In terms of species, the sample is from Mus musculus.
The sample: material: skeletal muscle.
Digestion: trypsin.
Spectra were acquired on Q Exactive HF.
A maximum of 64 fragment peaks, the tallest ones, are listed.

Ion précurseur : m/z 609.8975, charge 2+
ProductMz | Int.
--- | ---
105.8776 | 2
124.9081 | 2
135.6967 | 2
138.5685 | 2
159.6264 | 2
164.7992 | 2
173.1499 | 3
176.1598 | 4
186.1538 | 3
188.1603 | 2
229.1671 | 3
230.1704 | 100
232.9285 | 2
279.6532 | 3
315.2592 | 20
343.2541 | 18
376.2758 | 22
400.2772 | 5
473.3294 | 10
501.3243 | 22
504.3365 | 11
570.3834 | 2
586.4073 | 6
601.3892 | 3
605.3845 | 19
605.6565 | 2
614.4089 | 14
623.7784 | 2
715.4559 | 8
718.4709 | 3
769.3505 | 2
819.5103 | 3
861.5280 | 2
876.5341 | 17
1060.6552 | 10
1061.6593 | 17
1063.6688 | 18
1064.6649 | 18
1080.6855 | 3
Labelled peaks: 376.2758 y1 +K[TMT6plex], 504.3365 y2 +Q, 605.3845 y3 +T, 718.4709 y4 +L, 819.5103 y5 +T, 876.5341 y6 +G, 343.2541 b1 +[TMT6plex]-L, 400.2772 b2 +G, 501.3243 b3 +T, 614.4089 b4 +L, 715.4559 b5 +T, 315.2592 a1, 473.3294 a3, 601.3892 precursor-NH3(2+), 230.1704 whole tag
Top hit: [TMT6plex]-LGTLTQK[TMT6plex]
Confidence: 99%
PTMs: a TMT 6/10/11-plex tag on the N-terminus and a TMT 6/10/11-plex tag on K7; Chemical formula: C49[13C]8H101N11[15N]2O15; Theoretical neutral mass: 1217.7749 Da; Intensity explained: 71%; Bond coverage: 6 of 6; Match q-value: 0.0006; Residues whose order the peaks leave open: none